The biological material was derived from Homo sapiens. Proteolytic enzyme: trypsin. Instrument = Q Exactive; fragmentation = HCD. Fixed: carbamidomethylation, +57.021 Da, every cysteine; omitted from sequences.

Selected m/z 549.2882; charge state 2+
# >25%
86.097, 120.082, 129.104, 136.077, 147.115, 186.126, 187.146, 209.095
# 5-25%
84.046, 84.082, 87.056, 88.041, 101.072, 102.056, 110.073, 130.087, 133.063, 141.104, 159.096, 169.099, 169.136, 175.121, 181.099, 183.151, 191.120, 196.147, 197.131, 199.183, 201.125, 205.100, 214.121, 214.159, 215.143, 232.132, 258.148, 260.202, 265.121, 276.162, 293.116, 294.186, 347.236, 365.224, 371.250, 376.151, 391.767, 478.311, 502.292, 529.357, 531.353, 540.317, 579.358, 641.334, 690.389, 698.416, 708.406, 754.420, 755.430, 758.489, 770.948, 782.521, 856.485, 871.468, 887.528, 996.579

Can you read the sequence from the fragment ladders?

From precursor m/z 549.2882 and charge 2+, the neutral mass comes to 1096.562 Da.

y series | from C-terminus | start H2O + H+ (19.018):
y1 147.115: +128.097 = K
y2 294.186: +147.071 = F
y3 365.224: +71.038 = A
y4 478.311: +113.087 = L/I
y5 579.358: +101.047 = T
y6 708.406: +129.048 = E
y7 871.468: +163.062 = Y
From the last y ion to the intact peptide (MH+): 226.10 = a gap that could be E + P

These steps get as far as [226.10 Da]YETLAFK, leaving the gaps open. Mass does not tell L from I, so L stands for either.

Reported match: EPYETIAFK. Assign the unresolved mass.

226.10 = EP (calculated 226.095)
Calculated mass 1096.544 Da; observed 1096.562 Da.

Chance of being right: 99%
Peaks accounted for:
| m/z | ion |
|---|---|
| 84.046 | immonium E-H2O |
| 84.082 | immonium K-NH3 |
| 86.097 | immonium L/I |
| 102.056 | a1 |
| 120.082 | immonium F |
| 129.104 | y1-H2O |
| 130.087 | y1-NH3 |
| 136.077 | immonium Y |
| 147.115 | y1 |
| 209.095 | b2-H2O |
| 294.186 | y2 |
| 365.224 | y3 |
| 478.311 | y4 |
| 579.358 | y5 |
| 690.389 | y6-H2O |
| 708.406 | y6 |
| 871.468 | y7 |